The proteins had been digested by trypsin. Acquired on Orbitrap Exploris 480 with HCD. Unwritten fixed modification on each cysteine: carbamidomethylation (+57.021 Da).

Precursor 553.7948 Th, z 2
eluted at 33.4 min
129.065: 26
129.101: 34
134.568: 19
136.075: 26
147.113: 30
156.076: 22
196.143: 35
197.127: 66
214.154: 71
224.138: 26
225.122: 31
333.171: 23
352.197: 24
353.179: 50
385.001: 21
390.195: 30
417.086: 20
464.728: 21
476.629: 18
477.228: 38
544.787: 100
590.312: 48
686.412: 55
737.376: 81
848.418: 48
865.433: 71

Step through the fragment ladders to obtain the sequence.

Precursor m/z 553.7948 at 2+ works out to 1105.575 Da neutral mass.

y ions in order from the C-terminus, measured from water plus a proton (19.018):
y1 147.113: +128.095 = K
y3 333.171: +186.058 = a gap, perhaps A + D, or E + G
y4 390.195: +57.024 = G
y5 477.228: +87.033 = S
y6 590.312: +113.084 = L/I
y7 737.376: +147.064 = F
y8 865.433: +128.057 = Q
Between the last y ion and the whole peptide (MH+): 241.15 = a gap, perhaps L/I + Q

Together the steps give [gap 241.15]QFLSG[gap 186.058]K, with each open stretch written as its mass. Read L as L or I.

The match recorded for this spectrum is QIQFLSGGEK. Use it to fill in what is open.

- QI: calculated 241.143, observed 241.15
- GE: calculated 186.064, observed 186.058
Whole peptide: calculated 1105.577 Da, measured 1105.575.

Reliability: confident
Peak labels: 544.787 = parent-H2O++; 737.376 = y7; 214.154 = a2; 865.433 = y8; 353.179 = b3-NH3; 590.312 = y6; 848.418 = y8-NH3; 477.228 = y5; 129.101 = y1-H2O; 225.122 = b2-NH3; 390.195 = y4; 147.113 = y1; 224.138 = b2-H2O; 352.197 = b3-H2O; 333.171 = y3